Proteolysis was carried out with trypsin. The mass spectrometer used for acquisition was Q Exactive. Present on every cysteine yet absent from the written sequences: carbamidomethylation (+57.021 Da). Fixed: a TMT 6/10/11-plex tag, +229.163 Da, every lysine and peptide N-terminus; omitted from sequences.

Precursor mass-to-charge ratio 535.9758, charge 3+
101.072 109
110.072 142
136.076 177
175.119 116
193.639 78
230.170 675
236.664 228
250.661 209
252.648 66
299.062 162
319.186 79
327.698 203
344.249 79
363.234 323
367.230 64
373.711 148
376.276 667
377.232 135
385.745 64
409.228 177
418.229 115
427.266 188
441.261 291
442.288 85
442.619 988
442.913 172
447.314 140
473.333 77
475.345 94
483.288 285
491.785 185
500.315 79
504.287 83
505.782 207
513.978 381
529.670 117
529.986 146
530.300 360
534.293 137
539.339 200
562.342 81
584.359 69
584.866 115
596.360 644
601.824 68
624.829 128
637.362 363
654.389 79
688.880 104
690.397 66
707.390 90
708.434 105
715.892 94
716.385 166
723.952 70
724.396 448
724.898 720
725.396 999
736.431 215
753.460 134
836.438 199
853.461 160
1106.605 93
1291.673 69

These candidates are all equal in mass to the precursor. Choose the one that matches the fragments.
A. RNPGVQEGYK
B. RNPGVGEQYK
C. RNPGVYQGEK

Best fit: A
Ion types: b and y; matched: 16 for A, 12 for B and 12 for C.

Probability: 0.99
Peaks accounted for:
376.276 y1
539.339 y2
596.360 y3
725.396 y4
853.461 y5
1106.605 y8
193.639 b1 2+
500.315 b2
250.661 b2 2+
654.389 b4
327.698 b4 2+
753.460 b5
377.232 b5 2+
441.261 b6 2+
505.782 b7 2+
534.293 b8 2+
707.390 y4-H2O
836.438 y5-NH3
418.229 y5-H2O 2+
601.824 y9-H2O 2+
483.288 b2-NH3
637.362 b4-NH3
319.186 b4-NH3 2+
736.431 b5-NH3
530.300 p-NH3 3+
101.072 imm Q
136.076 imm Y
230.170 whole tag